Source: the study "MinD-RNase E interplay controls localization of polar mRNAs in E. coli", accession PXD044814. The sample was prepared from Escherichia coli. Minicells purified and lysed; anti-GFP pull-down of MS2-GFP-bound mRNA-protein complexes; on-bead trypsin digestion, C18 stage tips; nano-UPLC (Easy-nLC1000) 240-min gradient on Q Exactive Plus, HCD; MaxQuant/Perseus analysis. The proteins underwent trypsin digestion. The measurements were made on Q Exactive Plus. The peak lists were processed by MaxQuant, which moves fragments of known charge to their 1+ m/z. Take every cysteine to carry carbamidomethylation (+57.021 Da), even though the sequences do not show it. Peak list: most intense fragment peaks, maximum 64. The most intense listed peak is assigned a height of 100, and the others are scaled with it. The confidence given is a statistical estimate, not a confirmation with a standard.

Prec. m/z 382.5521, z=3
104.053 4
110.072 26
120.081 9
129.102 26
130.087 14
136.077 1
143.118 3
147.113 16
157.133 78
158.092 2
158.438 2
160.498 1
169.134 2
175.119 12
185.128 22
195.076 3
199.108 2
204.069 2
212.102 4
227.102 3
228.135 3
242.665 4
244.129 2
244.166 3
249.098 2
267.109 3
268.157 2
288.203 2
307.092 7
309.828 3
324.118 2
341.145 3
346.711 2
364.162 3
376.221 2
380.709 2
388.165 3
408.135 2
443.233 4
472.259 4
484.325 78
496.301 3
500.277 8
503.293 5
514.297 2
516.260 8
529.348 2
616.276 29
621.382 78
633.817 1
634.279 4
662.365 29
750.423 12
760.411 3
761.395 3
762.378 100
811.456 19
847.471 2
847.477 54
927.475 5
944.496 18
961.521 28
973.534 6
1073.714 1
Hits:
1) ALNPEHPVIR (prob. 0.99)
Mods: none | Monoisotopic mass: 1144.6353 Da | Error: -0.7 ppm | Intensity explained: 56% | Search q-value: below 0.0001 | Taxon: Escherichia coli | Precursor neutral mass: 1144.634 Da
Annotated peaks: 175.119 [y1], 288.203 [y2], 484.325 [y4], 242.665 [y4++], 621.382 [y5], 750.423 [y6], 847.477 [y7], 961.521 [y8], 185.128 [b2], 158.092 [y1-NH3], 944.496 [y8-NH3], 472.259 [y8-H2O++], 157.133 [a2], 199.108 [int. PE-CO], 212.102 [int. NP], 227.102 [int. PE], 228.135 [int. LN], 249.098 [int. EH-H2O], 267.109 [int. EH], 341.145 [int. NPE], 364.162 [int. PEH], 110.072 [immonium H]